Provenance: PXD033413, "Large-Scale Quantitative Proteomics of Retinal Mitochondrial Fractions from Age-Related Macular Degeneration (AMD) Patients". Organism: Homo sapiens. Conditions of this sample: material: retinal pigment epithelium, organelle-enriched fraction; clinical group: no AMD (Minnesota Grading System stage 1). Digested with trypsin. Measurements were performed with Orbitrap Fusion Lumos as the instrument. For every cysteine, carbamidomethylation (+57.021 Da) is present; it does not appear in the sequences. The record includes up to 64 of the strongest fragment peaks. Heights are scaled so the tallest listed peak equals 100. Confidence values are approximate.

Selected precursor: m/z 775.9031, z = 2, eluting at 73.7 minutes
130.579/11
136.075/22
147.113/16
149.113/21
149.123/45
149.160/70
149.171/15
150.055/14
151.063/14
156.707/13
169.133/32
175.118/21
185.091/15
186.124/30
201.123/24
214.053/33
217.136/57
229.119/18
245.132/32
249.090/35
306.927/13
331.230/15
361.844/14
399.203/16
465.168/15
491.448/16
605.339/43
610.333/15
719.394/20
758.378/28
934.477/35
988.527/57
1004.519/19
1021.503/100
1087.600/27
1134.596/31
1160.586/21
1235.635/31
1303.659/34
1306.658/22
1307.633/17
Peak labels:
* 1021.503 = y9
* 217.136 = a2
* 605.339 = y5
* 934.477 = y8
* 245.132 = b2
* 1134.596 = y10
* 1235.635 = y11
* 1306.658 = y12
* 175.118 = y1
* 719.394 = y6
* 399.203 = b4-H2O
Proposed sequence: LMATLSNTNPSFVR (99%)
PTMs: none; Mass error: -0.4 ppm; Backbone bonds with an ion: 8 of 13; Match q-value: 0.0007; Observed mass: 1549.792 Da; Stretches of unproven order: L1-M2, N7-T8, P10-V13